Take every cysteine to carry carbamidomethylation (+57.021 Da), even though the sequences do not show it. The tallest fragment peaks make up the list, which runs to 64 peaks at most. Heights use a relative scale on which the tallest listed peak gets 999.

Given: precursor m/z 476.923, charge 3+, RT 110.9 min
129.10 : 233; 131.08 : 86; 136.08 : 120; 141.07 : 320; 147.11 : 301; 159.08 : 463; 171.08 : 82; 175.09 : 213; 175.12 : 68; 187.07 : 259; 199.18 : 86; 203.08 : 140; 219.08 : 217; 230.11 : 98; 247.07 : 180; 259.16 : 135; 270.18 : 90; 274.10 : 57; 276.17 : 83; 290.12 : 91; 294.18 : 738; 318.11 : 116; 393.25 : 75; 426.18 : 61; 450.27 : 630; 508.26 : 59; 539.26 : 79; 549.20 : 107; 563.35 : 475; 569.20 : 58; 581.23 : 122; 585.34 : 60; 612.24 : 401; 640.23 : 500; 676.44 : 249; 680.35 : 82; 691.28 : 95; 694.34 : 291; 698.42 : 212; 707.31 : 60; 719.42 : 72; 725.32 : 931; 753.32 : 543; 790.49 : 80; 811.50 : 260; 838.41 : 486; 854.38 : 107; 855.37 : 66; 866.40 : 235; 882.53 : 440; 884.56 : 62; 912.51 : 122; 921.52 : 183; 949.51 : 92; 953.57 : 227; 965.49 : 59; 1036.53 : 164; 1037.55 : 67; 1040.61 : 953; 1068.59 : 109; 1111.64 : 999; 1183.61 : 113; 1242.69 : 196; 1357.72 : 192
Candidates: no confident match

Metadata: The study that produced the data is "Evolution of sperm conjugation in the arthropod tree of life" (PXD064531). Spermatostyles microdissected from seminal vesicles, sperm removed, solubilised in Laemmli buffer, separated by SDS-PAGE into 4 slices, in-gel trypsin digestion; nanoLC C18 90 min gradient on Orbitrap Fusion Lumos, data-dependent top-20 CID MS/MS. Conditions of this sample: organism: Cuerna striata; material: spermatostyles (pooled from several males); extract: SDS-PAGE gel slice, in-gel tryptic digest; fraction: gel slice 4. Cleaved with trypsin. The mass spectrometer was Orbitrap Fusion Lumos.